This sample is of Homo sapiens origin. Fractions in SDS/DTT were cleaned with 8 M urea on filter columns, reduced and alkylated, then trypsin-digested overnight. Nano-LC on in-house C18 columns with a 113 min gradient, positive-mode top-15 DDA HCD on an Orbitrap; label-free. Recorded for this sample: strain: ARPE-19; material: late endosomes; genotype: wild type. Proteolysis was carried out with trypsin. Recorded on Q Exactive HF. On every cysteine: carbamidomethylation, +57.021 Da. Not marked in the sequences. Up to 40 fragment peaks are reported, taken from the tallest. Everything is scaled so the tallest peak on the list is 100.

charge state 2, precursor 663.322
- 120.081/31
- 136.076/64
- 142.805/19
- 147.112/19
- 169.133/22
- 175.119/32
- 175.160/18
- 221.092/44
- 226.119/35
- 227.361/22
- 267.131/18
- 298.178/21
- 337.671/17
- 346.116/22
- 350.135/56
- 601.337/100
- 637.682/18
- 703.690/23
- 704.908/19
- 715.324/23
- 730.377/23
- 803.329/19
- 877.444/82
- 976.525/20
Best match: YGEVFEPTVER [99%]
Modifications: none
Molecular formula: C60H88N14O20
Calculated mass: 1324.6299 Da
Matched intensity: 62%
Bonds covered: 6 of 10
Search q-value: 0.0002
Taxon: Homo sapiens
Order not shown by the fragments: Y1-G2, P7-E10
Fragment matches: 601.34 is y5, 877.44 is y7, 136.08 is immonium Y, 350.14 is b3, 221.09 is b2, 175.12 is y1, 120.08 is immonium F, 730.38 is y6, 298.18 is internal PTV, 976.53 is y8